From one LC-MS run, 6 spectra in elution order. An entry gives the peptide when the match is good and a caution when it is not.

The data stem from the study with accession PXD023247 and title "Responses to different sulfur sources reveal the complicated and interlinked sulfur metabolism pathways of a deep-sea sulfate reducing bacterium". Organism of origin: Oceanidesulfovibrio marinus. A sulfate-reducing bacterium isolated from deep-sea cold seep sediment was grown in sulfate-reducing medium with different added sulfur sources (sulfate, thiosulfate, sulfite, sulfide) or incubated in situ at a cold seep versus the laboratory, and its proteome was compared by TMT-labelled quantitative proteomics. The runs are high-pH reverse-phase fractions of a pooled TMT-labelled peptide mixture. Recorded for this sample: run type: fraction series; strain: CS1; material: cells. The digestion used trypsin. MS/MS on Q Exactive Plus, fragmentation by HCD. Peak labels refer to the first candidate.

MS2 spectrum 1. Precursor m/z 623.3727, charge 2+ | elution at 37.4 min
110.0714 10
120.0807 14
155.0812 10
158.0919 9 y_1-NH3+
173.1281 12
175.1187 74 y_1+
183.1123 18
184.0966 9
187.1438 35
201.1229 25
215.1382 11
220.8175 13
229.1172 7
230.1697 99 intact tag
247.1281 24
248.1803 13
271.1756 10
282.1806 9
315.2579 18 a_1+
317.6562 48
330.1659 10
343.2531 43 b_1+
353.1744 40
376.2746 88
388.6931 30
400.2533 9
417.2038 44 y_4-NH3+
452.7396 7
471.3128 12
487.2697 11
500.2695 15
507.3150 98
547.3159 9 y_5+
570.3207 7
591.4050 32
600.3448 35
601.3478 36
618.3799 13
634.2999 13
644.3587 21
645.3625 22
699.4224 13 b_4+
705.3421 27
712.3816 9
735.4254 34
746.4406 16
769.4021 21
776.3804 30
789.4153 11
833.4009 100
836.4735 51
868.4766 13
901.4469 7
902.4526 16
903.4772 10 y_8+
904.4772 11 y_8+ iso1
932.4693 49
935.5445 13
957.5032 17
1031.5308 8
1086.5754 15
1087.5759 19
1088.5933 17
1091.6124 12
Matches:
- (tmt)-LLNELATSR, probability 30%
- another sequence or form, probability 70%
Measured neutral mass: 1244.731 Da

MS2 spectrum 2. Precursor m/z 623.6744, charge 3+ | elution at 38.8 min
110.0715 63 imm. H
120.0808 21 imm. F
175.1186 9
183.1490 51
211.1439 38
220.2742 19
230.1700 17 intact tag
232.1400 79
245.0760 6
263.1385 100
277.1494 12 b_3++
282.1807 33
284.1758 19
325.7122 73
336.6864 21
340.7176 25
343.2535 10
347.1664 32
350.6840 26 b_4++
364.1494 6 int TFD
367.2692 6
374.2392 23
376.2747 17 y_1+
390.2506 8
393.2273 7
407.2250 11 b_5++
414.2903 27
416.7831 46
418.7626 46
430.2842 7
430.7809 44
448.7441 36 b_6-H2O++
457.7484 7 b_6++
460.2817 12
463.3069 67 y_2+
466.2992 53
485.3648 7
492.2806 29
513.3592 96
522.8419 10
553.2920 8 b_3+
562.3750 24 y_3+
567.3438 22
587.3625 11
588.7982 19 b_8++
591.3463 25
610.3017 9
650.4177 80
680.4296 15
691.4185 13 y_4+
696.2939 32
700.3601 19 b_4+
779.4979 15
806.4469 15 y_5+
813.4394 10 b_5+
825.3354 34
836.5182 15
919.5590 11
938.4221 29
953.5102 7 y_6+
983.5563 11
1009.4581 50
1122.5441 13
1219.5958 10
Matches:
- (tmt)-EHGFLTFDEVSK(tmt) as its M+2 isotope, probability 99%
Modified residues: a TMT 6/10/11-plex tag on the N-terminus and a TMT 6/10/11-plex tag on K12 | Formula: C80[13C]8H133N17[15N]2O25 | Share of listed intensity explained: 23% | Taxon: Oceanidesulfovibrio marinus | Measured neutral mass: 1868.001 Da (M+2 peak) | Stretches of unproven order: E1-G3

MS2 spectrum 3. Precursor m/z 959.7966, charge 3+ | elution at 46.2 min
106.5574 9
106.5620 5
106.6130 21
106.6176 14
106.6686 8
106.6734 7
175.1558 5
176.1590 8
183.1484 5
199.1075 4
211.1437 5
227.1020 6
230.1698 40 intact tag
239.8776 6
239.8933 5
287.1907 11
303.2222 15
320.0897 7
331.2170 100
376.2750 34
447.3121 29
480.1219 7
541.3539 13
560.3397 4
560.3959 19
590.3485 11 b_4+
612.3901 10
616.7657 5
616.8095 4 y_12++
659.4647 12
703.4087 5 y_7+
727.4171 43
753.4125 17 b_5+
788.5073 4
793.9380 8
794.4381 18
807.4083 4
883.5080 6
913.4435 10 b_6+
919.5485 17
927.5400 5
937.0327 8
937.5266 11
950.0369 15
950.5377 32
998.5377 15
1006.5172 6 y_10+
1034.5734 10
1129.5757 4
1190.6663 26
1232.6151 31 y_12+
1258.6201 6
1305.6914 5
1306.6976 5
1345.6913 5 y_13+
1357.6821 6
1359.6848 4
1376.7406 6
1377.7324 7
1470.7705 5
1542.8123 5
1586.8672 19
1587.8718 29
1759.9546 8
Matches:
- (tmt)-AAFAYC(cam)GM(ox)DAEVLPETSDASLSLGR as its M+1 isotope, probability 90%
Modified residues: a TMT 6/10/11-plex tag on the N-terminus, carbamidomethylation on C6 and oxidation on M8 | Formula: C120[13C]4H195N30[15N]O43S2 | Share of listed intensity explained: 15% | Taxon: Oceanidesulfovibrio marinus | Measured neutral mass: 2876.368 Da (M+1 peak) | Stretches of unproven order: A1-A4, G7-V12, P14-E15, T16-D18, A19-R25

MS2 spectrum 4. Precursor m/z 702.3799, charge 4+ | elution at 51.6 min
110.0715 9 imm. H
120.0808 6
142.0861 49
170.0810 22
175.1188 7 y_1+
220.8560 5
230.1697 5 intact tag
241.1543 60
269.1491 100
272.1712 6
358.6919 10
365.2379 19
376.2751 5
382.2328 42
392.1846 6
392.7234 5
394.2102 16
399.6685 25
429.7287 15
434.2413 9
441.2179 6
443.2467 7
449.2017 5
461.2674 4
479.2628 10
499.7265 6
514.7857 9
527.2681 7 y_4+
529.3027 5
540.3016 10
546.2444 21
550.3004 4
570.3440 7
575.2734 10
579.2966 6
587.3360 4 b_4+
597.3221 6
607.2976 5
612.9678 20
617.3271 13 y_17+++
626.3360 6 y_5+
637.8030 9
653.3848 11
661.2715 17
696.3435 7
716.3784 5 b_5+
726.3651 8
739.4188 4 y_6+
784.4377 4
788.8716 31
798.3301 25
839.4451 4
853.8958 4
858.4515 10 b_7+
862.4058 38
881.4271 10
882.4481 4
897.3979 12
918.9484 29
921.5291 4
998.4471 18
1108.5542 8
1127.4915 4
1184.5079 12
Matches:
- (tmt)-ATGQEAAVAAVLALQDDDVIVTNHR, probability 90%
Modified residues: a TMT 6/10/11-plex tag on the N-terminus | Formula: C117[13C]4H201N34[15N]O41 | Share of listed intensity explained: 8% | Measured neutral mass: 2805.490 Da | Specificity: one end was not made by the enzyme | Stretches of unproven order: A1-Q4, A9-V19, T22-H24

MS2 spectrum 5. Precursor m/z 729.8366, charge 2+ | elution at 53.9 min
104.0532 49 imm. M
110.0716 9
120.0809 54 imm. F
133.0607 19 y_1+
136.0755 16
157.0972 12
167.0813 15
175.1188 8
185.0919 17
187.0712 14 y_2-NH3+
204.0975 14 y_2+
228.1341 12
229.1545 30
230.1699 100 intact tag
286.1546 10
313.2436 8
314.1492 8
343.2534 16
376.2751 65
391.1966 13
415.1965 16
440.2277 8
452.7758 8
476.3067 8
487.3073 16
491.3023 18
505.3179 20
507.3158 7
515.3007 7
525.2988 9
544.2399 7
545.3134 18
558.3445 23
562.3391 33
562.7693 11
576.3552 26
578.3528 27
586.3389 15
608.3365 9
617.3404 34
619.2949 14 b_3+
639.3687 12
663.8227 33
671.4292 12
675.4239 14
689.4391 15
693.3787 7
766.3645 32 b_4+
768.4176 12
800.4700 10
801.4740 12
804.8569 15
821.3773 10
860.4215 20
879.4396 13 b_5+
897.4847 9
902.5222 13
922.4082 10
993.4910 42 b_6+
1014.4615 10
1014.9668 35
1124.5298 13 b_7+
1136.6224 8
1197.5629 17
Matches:
- (tmt)-EMEFLNMMAN, probability 99%
Modified residues: a TMT 6/10/11-plex tag on the N-terminus | Formula: C59[13C]4H100N13[15N]O19S3 | Share of listed intensity explained: 30% | Measured neutral mass: 1457.659 Da | Specificity: one end was not made by the enzyme | Stretches of unproven order: E1-E3

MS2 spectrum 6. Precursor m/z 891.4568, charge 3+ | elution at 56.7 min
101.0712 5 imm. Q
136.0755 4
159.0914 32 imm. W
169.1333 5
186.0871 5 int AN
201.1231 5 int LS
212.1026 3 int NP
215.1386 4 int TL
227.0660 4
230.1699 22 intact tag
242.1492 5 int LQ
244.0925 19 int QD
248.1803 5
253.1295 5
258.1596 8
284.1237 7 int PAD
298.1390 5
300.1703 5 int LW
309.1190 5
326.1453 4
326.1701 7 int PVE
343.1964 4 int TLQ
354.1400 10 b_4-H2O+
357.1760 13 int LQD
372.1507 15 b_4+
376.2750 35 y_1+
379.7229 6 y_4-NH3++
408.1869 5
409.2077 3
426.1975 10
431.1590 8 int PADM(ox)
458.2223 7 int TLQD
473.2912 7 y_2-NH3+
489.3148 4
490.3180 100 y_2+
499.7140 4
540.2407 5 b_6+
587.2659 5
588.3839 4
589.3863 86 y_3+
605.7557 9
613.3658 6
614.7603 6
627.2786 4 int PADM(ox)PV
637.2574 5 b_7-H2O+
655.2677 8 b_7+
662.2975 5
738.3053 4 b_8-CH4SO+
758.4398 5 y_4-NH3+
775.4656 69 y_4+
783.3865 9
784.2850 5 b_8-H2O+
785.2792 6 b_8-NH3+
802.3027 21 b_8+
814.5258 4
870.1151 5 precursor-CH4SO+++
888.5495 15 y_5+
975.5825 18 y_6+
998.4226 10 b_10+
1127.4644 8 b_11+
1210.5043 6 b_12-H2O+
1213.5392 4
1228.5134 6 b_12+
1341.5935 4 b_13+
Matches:
- EGANPADM(ox)PVETLQDLSLWVNK(tmt), probability 99%
Modified residues: oxidation on M8 and a TMT 6/10/11-plex tag on K22 | Formula: C114[13C]4H187N28[15N]O39S | Share of listed intensity explained: 83% | Measured neutral mass: 2671.349 Da | Stretches of unproven order: E1-N4, P5-A6, P9-V10, Q14-L16